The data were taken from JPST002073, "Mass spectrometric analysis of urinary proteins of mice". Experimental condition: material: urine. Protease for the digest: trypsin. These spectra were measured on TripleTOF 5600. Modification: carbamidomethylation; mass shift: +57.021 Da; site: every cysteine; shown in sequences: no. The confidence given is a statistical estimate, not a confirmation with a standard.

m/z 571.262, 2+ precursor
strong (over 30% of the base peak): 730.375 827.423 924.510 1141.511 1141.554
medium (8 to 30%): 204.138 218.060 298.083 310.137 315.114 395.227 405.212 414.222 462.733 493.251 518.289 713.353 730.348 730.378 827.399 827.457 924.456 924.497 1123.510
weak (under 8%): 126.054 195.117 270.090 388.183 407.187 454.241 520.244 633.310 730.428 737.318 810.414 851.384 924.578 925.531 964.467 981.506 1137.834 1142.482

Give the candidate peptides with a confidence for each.
- CGPPPDISNGK [99%]

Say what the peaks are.
204.14 = y2; 405.21 = y4; 518.29 = y5; 633.31 = y6; 730.38 = y7; 827.42 = y8; 414.22 = y8++; 981.51 = y10; 218.06 = b2; 315.11 = b3; 737.32 = b7; 388.18 = y4-NH3; 713.35 = y7-NH3; 810.41 = y8-NH3; 964.47 = y10-NH3

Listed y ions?
y2, y4, y5, y6, y7, y8 and y10.